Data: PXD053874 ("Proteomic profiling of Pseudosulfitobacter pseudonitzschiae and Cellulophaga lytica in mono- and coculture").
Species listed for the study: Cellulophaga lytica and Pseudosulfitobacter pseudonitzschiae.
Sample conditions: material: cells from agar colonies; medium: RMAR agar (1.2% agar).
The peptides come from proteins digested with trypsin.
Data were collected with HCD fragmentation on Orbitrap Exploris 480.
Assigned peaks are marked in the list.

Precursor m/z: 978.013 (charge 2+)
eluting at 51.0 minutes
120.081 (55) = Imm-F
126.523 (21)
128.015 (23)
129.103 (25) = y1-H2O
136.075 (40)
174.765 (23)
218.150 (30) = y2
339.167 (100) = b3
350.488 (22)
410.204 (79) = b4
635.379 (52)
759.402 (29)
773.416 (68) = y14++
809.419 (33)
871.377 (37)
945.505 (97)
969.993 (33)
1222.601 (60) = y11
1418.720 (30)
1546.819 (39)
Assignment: [Gln->pyro-Glu]-QQVAPLLKDVEDFEAAAK
Posterior probability: 0.60
Could also be: none
Measured neutral mass: 1954.011 Da